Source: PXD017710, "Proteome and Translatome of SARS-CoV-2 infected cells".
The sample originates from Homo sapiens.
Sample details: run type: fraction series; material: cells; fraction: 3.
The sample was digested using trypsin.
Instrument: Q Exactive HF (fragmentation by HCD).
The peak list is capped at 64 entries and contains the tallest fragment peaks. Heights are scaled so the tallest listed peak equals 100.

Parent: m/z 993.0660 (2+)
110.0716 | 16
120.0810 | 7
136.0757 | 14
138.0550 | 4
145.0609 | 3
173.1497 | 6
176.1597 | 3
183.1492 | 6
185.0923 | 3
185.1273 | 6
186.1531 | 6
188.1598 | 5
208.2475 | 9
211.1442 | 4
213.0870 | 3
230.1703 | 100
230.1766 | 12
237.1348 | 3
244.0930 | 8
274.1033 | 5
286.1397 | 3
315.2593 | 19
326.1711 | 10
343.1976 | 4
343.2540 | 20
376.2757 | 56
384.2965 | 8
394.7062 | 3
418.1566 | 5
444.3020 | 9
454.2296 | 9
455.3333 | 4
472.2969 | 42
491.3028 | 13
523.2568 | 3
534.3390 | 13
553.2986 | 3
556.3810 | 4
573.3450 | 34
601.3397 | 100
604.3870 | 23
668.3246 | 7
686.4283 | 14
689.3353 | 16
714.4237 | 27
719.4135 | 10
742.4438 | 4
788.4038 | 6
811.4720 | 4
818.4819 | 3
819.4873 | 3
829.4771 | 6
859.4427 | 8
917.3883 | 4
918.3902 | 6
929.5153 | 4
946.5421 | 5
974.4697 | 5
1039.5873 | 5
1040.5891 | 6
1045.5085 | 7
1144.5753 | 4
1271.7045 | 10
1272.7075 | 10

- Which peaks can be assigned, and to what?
  y1 = 376.2757, y2 = 491.3028, y3 = 604.3870, y4 = 719.4135, y5 = 818.4819, y6 = 946.5421, y9 = 1271.7045, b1 = 343.2540, b2 = 472.2969, b3 = 601.3397, b4 = 714.4237, b5 = 811.4720, b7 = 1039.5873, y6-NH3 = 929.5153, a1 = 315.2593, a2 = 444.3020, a3 = 573.3450, a4 = 686.4283, int(IP-CO) = 183.1492, int(IP) = 211.1442, int(DQ) = 244.0930, int(PLD) = 326.1711, int(PLDQ) = 454.2296, int(PLDQV) = 553.2986, int(PLDQVD) = 668.3246, whole tag = 230.1703, y5 isotope = 819.4873, b7 isotope = 1040.5891, y9 isotope = 1272.7075

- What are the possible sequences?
  (tmt)-IEEIPLDQVDIDK(tmt) (confidence 0.99)

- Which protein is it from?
  Ubiquitin carboxyl-terminal hydrolase 7 (USP7, Q93009), residues 972 to 984.